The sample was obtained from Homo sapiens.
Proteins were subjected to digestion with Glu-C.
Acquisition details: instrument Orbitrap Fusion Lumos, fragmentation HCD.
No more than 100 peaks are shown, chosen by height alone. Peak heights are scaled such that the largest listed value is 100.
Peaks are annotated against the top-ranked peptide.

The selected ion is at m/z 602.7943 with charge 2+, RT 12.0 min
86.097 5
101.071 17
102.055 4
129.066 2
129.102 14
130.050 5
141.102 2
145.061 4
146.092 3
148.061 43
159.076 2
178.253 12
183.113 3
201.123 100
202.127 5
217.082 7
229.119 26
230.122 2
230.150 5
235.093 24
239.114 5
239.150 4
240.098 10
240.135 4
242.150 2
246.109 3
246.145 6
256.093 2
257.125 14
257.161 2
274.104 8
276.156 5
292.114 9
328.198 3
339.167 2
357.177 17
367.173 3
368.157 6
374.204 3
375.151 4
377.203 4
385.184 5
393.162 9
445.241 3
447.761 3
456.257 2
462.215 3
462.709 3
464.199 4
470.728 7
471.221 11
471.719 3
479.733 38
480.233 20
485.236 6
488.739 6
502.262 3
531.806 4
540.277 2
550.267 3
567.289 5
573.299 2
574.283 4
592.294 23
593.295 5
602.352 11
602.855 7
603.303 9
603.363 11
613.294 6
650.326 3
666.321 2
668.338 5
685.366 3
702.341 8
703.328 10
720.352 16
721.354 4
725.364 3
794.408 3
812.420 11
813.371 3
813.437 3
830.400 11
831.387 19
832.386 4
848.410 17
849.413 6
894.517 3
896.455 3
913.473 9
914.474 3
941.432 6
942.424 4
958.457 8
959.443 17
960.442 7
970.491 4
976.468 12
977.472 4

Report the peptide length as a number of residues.
A total of 11 residues.

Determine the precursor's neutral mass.
Neutral mass = 2 × (m/z − 1.00728) = 1203.574 Da.

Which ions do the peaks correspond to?
y1 +E 148.061, y2 +S 235.093, y3 +G 292.114, y4 +T 393.162, y5 +A 464.199, y6 +K 592.294, y7 +Q 720.352, y8 +Q 848.410, y9 +Q 976.468, y9++ 488.739, b2 +DI 229.119, b3 +Q 357.177, b4 +Q 485.236, b5 +Q 613.294, b7 +KA 812.420, b8 +T 913.473, b9 +G 970.491, y1-H2O 130.050, y2-H2O 217.082, y3-H2O 274.104, y4-H2O 375.151, y6-H2O 574.283, y7-H2O 702.341, y7-NH3 703.328, y8-H2O 830.400, y8-NH3 831.387, y9-H2O 958.457, y9-NH3 959.443, y9-H2O++ 479.733, b3-H2O 339.167, b8-NH3 896.455, a2 201.123, GS internal 145.061, TG internal 159.076, IQ internal 242.150, TGS internal 246.109, QQ internal 257.125, QK internal 257.161, QKA internal 328.198, QQQ internal 385.184, QQKA internal 456.257, imm(L/I) 86.097, imm(Q) 101.071, imm(E) 102.055, a2 iso1 202.127, b2 iso1 230.122, y9-H2O++ iso1 480.233, y6 iso1 593.295, y7 iso1 721.354, y8-NH3 iso1 832.386, y8 iso1 849.413, b8 iso1 914.474, y9-NH3 iso1 960.442, y9 iso1 977.472

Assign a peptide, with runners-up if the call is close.
DIQQQKATGSE - secure, 99%

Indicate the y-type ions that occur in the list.
y1, y2, y3, y4, y5, y6, y7, y8 and y9.

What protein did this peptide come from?
Desmoplakin (DSP, P15924), residues 1429 to 1439.